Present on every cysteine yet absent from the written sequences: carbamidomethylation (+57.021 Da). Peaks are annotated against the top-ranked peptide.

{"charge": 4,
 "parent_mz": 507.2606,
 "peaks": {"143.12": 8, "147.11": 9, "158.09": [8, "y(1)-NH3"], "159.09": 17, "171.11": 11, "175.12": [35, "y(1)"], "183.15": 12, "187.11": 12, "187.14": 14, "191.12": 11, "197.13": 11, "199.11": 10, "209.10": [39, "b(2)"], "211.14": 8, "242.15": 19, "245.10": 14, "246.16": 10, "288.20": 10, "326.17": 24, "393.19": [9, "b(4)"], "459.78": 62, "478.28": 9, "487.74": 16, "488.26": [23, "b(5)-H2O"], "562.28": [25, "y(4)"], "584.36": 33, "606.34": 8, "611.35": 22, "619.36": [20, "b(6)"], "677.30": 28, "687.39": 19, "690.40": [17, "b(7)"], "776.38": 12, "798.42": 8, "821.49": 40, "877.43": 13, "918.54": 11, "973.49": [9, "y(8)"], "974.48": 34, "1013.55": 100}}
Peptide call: HAPSLLAFTNPTVNSYHR selected as M+1
Confidence in the match: medium

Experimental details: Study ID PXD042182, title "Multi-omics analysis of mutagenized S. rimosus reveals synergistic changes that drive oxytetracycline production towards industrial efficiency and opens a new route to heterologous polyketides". The sample originates from Streptomyces rimosus subsp. rimosus. Recorded for this sample: material: cells. Digestion of the proteins employed trypsin. The measurements were made on Q Exactive HF. Where isotope peaks gave a fragment's charge, it was converted to its singly charged m/z.